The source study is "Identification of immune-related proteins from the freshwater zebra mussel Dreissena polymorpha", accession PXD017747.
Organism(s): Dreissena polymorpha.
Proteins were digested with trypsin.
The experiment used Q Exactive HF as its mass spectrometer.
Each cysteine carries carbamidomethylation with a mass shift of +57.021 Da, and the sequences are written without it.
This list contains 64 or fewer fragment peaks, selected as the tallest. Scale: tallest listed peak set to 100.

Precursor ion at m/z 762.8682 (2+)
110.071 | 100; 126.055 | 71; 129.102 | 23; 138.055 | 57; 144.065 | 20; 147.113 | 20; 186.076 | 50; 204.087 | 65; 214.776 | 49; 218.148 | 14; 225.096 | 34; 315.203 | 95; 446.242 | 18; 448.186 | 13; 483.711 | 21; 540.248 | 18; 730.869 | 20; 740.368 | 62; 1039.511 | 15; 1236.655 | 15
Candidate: HSSVEAM[Oxidation]HAIMPAK [0.99]
Mods: oxidation on M7
Formula: C64H105N19O20S2
Calculated mass: 1523.7225 Da
Matched intensity: 48%
Bonds covered: 8 of 13
Source protein: Vitellogenin domain-containing protein (DPMN_192633, A0A9D4BFA6)
Protein positions: 372-385
Observed mass: 1523.722 Da
Explained peaks:
110.071: H immonium
129.102: y1-H2O
147.113: y1
218.148: y2
225.096: b2
315.203: y3
446.242: y4
448.186: b8^2+
483.711: b9^2+
540.248: b5
730.869: p-CH4SO^2+